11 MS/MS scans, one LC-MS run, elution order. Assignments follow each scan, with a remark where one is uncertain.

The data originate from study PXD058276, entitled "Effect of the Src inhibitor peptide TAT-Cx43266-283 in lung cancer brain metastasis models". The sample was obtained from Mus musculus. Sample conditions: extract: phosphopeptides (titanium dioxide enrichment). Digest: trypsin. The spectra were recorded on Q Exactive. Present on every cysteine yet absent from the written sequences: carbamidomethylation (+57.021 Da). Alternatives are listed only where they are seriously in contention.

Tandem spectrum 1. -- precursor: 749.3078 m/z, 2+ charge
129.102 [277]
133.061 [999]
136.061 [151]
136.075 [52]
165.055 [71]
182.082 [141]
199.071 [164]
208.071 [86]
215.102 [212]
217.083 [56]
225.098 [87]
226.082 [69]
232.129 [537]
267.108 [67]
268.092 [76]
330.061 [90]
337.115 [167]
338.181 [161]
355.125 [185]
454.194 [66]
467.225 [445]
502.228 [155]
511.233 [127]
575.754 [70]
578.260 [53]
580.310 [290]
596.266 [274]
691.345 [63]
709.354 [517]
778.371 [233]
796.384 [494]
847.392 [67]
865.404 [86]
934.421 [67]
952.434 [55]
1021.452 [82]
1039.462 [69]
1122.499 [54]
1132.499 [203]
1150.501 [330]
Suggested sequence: ISHELESS[Phospho]SSEVN
Chance of being right: 40%
Close rivals: ISHELESSS[Phospho]SEVN (confidence 40%); ISHELESSSS[Phospho]EVN (confidence 10%); ISHELES[Phospho]SSSEVN (confidence 5%)
The peaks do not settle the modification site.
Taxon: Mus musculus
Marked peaks, taking the likeliest candidate: y1 133.061, internal ES-H2O 199.071, y2-NH3 215.102, internal ES 217.083, internal SH 225.098, y2 232.129, internal HE 267.108, b3 338.181, b4 467.225, b5 580.310, b6-H2O 691.345, b6 709.354, b7-H2O 778.371, b7 796.384, b8-H3PO4 865.404, b9-H3PO4 952.434, b10-H3PO4 1039.462

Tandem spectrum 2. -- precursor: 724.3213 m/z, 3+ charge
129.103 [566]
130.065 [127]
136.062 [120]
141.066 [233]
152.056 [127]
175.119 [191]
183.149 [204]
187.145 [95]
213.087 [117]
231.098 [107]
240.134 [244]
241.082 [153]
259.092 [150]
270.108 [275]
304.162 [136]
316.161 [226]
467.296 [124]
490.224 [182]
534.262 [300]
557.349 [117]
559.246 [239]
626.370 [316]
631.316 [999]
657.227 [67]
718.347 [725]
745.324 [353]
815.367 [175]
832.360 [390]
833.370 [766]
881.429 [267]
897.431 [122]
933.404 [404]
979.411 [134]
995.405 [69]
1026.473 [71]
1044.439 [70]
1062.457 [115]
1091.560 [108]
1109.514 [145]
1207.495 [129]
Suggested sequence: KVAS[Phospho]VEEGDETLDSPGSQSR
Chance of being right: 90%
Formula: C84H140N25O40P; Error: -0.3 ppm; Explained intensity: 47%; Taxon: Mus musculus
Marked peaks: y1 175.119, internal ET-H2O 213.087, internal ET 231.098, internal EE-H2O 241.082, internal EE 259.092, y6^2 316.161, b5-H3PO4 467.296, y5 534.262, y6 631.316, y7 718.347, y8-H2O 815.367, y8 833.370, b9-H3PO4 897.431, b9 995.405, b10-H3PO4 1026.473, b11-H2O 1207.495

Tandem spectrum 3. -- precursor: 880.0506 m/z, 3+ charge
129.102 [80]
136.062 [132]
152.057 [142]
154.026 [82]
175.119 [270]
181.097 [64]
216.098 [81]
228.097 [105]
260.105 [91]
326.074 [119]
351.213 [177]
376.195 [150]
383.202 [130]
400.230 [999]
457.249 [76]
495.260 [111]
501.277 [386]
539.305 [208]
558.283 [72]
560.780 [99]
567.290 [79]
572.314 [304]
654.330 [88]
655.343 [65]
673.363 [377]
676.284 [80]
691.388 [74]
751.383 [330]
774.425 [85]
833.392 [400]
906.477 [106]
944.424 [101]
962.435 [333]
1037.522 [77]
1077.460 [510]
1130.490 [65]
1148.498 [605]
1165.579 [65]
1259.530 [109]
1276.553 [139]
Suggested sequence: SGT[Phospho]PPRPGSVTNMQADECTATPQR
Chance of being right: 80%
Close rivals: S[Phospho]GTPPRPGSVTNMQADECTATPQR (confidence 20%)
The peaks do not settle the modification site.
Taxon: Mus musculus
Marked peaks, taking the likeliest candidate: y1 175.119, internal TN 216.098, b3-H3PO4 228.097, internal MQ 260.105, b3 326.074, internal PPR 351.213, y3-NH3 383.202, y3 400.230, y4 501.277, b12-H3PO4^2 567.290, y5 572.314, y6 673.363, b6 676.284, y7 833.392, y8-H2O 944.424, y8 962.435, y9 1077.460, y10-H2O 1130.490, y10 1148.498, y11-NH3 1259.530, y11 1276.553

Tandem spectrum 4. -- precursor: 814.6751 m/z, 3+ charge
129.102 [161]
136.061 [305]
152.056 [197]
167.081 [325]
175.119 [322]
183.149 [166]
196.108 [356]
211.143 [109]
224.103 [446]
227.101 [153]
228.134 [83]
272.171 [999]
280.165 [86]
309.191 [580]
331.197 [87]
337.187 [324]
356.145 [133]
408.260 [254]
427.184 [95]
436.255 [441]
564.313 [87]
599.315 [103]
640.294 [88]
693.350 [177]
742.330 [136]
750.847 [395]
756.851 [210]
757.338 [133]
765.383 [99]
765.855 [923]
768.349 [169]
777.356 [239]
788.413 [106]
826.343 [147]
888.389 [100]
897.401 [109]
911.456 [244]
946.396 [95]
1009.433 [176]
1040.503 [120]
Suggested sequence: GS[Phospho]PIVQEPEEASEPKEESS[Phospho]PR
Chance of being right: 80%
Close rivals: GS[Phospho]PIVQEPEEASEPKEES[Phospho]SPR (confidence 20%)
The peaks do not settle the modification site.
Taxon: Mus musculus
Marked peaks, taking the likeliest candidate: y1 175.119, internal PI-CO 183.149, internal PI 211.143, b3-H3PO4 224.103, internal EP 227.101, internal VQ 228.134, y2 272.171, b4-H3PO4 337.187, internal EPE 356.145, internal PEEA 427.184, b5-H3PO4 436.255, b6-H3PO4 564.313, b7-H3PO4 693.350, y14-H3PO4^2 777.356, y14^2 826.343, b8 888.389, y8-H3PO4 911.456, y8 1009.433, y9-H3PO4 1040.503

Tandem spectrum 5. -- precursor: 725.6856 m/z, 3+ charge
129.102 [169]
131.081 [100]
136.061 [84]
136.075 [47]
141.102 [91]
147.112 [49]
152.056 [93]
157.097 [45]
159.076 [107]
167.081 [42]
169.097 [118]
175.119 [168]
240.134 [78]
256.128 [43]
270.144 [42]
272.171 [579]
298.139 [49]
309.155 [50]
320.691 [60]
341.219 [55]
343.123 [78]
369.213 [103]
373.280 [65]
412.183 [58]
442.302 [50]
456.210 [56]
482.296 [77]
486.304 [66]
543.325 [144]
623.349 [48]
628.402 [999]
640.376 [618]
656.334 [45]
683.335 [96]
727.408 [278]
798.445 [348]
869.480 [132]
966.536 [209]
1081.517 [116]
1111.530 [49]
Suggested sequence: SAS[Phospho]DINLKGDQPAASPGPTLR
Chance of being right: 90%
Close rivals: S[Phospho]ASDINLKGDQPAASPGPTLR (confidence 10%)
The peaks do not settle the modification site.
Formula: C88H148N27O35P; Error: -0.9 ppm; Explained intensity: 54%; Taxon: Mus musculus
Marked peaks, taking the likeliest candidate: a2 131.081, internal PA-CO 141.102, b2 159.076, internal PA 169.097, y1 175.119, internal PAA 240.134, internal ASP 256.128, y6^2 320.691, internal INL 341.219, b4-H3PO4 343.123, internal GPTL 369.213, internal DQPA 412.183, b5-H3PO4 456.210, y4 486.304, y5 543.325, y6-NH3 623.349, y6 640.376, b7-H3PO4 683.335, y7 727.408, y8 798.445, y9 869.480, y10 966.536, b11-H3PO4 1111.530

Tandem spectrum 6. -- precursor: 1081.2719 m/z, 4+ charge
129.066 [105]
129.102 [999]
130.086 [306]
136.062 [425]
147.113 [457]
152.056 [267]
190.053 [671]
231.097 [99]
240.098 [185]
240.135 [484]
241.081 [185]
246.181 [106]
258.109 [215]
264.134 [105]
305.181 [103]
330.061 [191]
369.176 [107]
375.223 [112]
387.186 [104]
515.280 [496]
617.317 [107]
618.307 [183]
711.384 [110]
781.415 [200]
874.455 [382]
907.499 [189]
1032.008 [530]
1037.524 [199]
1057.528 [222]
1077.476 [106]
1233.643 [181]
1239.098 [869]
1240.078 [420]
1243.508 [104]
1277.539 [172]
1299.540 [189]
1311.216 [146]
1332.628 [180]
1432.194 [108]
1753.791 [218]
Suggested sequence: KEEKPEVQS[Phospho]PVKAEWPSETPVLCQQCGGRPGVTFTSAK
Chance of being right: 90%
Formula: C184H294N51O63PS2; Error: +0.8 ppm; Explained intensity: 55%; Taxon: Mus musculus
Marked peaks: y1-H2O 129.102, y1-NH3 130.086, y1 147.113, internal ET 231.097, b2-H2O 240.135, y3 305.181, b3-H2O 369.176, b3 387.186, b4 515.280, internal PVKAEW 711.384, b14-H3PO4^2 781.415, b15-H3PO4^2 874.455, y19^2 1032.008, b9-H3PO4 1037.524, b11-H3PO4 1233.643, y23^2 1239.098, y16 1753.791

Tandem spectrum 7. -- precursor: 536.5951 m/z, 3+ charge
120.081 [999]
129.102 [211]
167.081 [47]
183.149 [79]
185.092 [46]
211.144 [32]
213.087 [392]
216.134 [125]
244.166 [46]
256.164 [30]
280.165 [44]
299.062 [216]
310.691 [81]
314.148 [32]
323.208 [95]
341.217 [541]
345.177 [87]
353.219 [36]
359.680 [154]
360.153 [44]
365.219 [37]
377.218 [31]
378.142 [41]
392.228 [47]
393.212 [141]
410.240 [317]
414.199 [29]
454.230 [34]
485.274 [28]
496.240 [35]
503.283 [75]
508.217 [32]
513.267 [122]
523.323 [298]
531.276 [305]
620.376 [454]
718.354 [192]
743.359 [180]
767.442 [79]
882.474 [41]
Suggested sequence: SKESVPDFPLS[Phospho]PPK
Chance of being right: 99%
Formula: C70H111N16O25P; Error: -0.6 ppm; Explained intensity: 87%; Taxon: Mus musculus
Marked peaks: imm(F) 120.081, y1-H2O 129.102, internal PL-CO 183.149, internal PD-CO 185.092, internal PL 211.144, internal PD 213.087, b2 216.134, y2 244.166, y6-H3PO4^2 310.691, y3-H2O 323.208, y3 341.217, b3 345.177, y6^2 359.680, internal PDF 360.153, internal PLS[Phospho] 378.142, y4-H3PO4 410.240, b4-H2O 414.199, a5 503.283, y4 508.217, b5-H2O 513.267, y5-H3PO4 523.323, b5 531.276, y6-H3PO4 620.376, y6 718.354, b7 743.359, y7-H3PO4 767.442, y8-H3PO4 882.474

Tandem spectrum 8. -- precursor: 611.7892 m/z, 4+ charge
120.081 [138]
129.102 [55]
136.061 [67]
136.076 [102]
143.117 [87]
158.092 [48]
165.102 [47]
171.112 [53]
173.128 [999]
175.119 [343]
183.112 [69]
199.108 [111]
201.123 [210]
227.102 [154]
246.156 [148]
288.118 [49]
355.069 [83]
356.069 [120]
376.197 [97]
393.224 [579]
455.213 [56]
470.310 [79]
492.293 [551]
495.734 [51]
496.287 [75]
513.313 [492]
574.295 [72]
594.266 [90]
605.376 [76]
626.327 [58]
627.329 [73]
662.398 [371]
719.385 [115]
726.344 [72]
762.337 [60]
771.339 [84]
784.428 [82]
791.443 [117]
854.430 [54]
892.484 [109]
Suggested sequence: SLPELDRDKS[Phospho]DSETEGLVFAR
Chance of being right: 45%
Close rivals: SLPELDRDKSDS[Phospho]ETEGLVFAR (confidence 40%); S[Phospho]LPELDRDKSDSETEGLVFAR (confidence 5%)
The peaks do not settle the modification site.
Taxon: Mus musculus
Marked peaks, taking the likeliest candidate: imm(F) 120.081, internal GL-CO 143.117, y1-NH3 158.092, internal GL 171.112, a2 173.128, y1 175.119, b2-H2O 183.112, internal PE-CO 199.108, b2 201.123, internal PE 227.102, y2 246.156, internal TEG 288.118, y3-NH3 376.197, y3 393.224, internal PELD 455.213, y4 492.293, y5 605.376, y6 662.398, internal PELDRD 726.344, y7 791.443, y8 892.484

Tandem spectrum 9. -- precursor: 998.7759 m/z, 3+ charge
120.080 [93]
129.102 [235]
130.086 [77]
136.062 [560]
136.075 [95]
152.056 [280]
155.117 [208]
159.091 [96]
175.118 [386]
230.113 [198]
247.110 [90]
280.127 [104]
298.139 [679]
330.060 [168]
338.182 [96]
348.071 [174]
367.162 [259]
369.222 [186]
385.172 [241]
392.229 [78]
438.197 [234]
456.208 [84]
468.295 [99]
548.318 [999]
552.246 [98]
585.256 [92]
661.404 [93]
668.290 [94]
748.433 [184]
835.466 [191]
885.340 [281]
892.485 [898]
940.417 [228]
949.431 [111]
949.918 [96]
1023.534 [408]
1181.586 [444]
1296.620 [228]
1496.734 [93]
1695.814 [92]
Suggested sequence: S[Phospho]LDSAETYSQHAQSLDGTMGSSIPLYR
Chance of being right: 65%
Close rivals: SLDSAETYS[Phospho]QHAQSLDGTMGSSIPLYR (confidence 15%); SLDS[Phospho]AETYSQHAQSLDGTMGSSIPLYR (confidence 10%); SLDSAET[Phospho]YSQHAQSLDGTMGSSIPLYR (confidence 5%)
The peaks do not settle the modification site.
Taxon: Mus musculus
Marked peaks, taking the likeliest candidate: imm(Y) 136.075, y1 175.118, b3-H3PO4 298.139, y2 338.182, b4-H3PO4 385.172, b5-H3PO4 456.208, y4 548.318, b6-H3PO4 585.256, y5 661.404, y6 748.433, y7 835.466, y8 892.485, y9 1023.534, y11 1181.586, y12 1296.620, y14 1496.734

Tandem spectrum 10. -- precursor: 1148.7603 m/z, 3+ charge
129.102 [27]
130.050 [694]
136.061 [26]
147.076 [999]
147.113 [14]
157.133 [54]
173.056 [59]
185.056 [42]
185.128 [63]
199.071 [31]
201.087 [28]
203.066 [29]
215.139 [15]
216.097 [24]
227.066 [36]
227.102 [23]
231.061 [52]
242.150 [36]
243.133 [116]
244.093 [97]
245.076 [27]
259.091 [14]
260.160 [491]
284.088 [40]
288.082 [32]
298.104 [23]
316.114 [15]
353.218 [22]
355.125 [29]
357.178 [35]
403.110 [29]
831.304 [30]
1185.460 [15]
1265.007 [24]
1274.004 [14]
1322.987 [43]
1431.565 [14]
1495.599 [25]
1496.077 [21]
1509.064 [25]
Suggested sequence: DDGDEEGLLTHS[Phospho]EEELEHS[Phospho]QDTDAEDGALQ
Chance of being right: 15%
Close rivals: DDGDEEGLLTHS[Phospho]EEELEHSQDT[Phospho]DAEDGALQ (confidence 10%); DDGDEEGLLT[Phospho]HSEEELEHS[Phospho]QDTDAEDGALQ (confidence 10%); DDGDEEGLLTHSEEELEHS[Phospho]QDT[Phospho]DAEDGALQ (confidence 10%); something unlisted (confidence 55%)
The peaks do not settle the modification site.
Marked peaks, taking the likeliest candidate: y1-NH3 130.050, y1 147.076, internal AL-CO 157.133, internal DG 173.056, internal AL 185.128, internal AE 201.087, a2 203.066, internal LT 215.139, internal QD-CO 216.097, internal DE-H2O 227.066, b2 231.061, y2-H2O 242.150, y2-NH3 243.133, internal QD 244.093, internal DE 245.076, internal EE 259.091, y2 260.160, b3 288.082, internal EEG-H2O 298.104, internal EEG 316.114, internal DGAL 357.178, b4 403.110, b8 831.304

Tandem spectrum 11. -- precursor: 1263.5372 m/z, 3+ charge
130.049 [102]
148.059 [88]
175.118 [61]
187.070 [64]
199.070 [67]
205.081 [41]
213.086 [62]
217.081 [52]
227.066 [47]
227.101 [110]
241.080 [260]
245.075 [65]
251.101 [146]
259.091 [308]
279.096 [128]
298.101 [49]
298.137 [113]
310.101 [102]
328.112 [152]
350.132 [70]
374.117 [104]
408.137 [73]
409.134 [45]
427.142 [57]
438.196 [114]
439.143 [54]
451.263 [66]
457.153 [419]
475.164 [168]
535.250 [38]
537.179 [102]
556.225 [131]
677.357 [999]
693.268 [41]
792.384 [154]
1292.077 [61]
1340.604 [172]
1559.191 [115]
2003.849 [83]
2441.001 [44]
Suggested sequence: [Acetyl]-SEDTVPEAAS[Phospho]PPPSQGQHYFDRFSEDDPEYLR
Chance of being right: 90%
Formula: C162H231N42O62P; Error: -1.4 ppm; Explained intensity: 74%; Taxon: Mus musculus
Marked peaks: b1 130.049, y1 175.118, internal DT-H2O 199.070, internal DP 213.086, internal DT 217.081, internal ED-H2O 227.066, internal PE 227.101, b2-H2O 241.080, internal ED 245.075, b2 259.091, internal PEA 298.137, internal DDP 328.112, b3 374.117, y3 451.263, b4-H2O 457.153, b4 475.164, b5-H2O 556.225, y5 677.357, y6 792.384, y21^2 1292.077, y22^2 1340.604, y27-H3PO4^2 1559.191